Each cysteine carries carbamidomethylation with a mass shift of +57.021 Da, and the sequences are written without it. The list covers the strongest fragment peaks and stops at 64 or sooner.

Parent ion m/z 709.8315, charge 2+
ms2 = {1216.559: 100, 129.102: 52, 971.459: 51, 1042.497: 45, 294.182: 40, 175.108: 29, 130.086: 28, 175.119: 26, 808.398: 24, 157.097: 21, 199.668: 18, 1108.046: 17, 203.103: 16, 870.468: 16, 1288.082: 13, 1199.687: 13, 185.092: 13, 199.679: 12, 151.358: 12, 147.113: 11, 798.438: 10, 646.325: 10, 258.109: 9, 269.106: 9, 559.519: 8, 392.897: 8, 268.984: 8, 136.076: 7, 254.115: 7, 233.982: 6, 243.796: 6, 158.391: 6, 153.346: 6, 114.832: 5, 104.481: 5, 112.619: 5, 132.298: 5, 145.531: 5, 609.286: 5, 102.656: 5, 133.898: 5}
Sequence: TTSSAYFNREDK (prob. 0.90)
Mods: none
Chemical formula: C60H91N17O23
Monoisotopic mass: 1417.6474 Da
Error: +0.8 ppm
Residues the ladder does not order: F7-D11
Marked peaks: y_1-H2O (129.102) | y_1-NH3 (130.086) | immonium Y (136.076) | y_1 (147.113) | a_2 (175.108) | b_2-H2O (185.092) | b_2 (203.103) | y_6 (808.398) | y_7 (971.459) | y_8 (1042.497) | y_10 (1216.559)

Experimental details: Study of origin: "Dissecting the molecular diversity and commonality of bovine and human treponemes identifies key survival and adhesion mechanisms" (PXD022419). Recorded for this sample: organism: Treponema phagedenis; material: cell pellet. Digest: trypsin. Acquisition instrument: Q Exactive.